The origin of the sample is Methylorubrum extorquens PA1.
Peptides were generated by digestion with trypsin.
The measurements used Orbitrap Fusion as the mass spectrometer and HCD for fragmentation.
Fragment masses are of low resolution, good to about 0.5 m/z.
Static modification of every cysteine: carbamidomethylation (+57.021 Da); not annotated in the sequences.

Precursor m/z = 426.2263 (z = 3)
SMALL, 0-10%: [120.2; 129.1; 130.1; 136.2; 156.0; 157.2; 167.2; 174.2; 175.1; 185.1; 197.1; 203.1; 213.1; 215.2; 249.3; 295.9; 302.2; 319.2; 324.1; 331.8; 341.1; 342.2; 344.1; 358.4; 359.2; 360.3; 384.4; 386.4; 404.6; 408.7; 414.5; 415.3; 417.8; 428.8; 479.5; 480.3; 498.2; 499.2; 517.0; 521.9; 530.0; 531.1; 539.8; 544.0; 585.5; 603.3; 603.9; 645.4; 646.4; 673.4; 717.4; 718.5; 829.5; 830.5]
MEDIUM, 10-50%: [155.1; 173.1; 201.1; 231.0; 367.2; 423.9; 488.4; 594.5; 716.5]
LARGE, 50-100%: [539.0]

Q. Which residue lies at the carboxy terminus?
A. That is arginine (R).

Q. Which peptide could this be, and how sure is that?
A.
* AETEIAFRPSR (99%)

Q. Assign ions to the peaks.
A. 120.2 is imm(F) | 157.2 is y1-18 | 173.1 is a2 | 175.1 is y1 | 201.1 is b2 | 331.8 is y5^2+ | 341.1 is y3-18 | 342.2 is y3-17 | 359.2 is y3 | 367.2 is y6^2+ | 423.9 is y7^2+ | 488.4 is y8^2+ | 498.2 is y4-17 | 539.0 is y9^2+ | 594.5 is y10-18^2+ | 603.3 is y10^2+ | 716.5 is y6-17 | 717.4 is y6-17 M+1